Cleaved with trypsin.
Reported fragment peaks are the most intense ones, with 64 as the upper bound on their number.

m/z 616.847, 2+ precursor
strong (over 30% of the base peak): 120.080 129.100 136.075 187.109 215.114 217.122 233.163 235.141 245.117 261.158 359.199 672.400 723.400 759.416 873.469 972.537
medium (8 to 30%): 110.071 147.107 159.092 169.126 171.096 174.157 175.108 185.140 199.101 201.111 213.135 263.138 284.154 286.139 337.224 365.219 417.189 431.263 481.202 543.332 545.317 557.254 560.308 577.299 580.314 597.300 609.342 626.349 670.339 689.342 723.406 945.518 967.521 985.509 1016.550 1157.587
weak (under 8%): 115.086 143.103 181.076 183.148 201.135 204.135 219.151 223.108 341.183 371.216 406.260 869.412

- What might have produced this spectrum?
  IFVLAEENLGK - firm

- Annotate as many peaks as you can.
  204.135,y(2) +GK
431.263,y(4) +NL
560.308,y(5) +E
689.342,y(6) +E
873.469,y(8) +LA
972.537,y(9) +V
261.158,b(2) +IF
187.109,y(2)-NH3
233.163,a(2)
120.080,Imm-F

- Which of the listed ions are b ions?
  b2.

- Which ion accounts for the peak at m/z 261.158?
  For m/z 261.158, the assignment is b(2): the first 2 residues (IF), charge 1+.

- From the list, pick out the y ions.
  y2, y4, y5, y6, y8 and y9.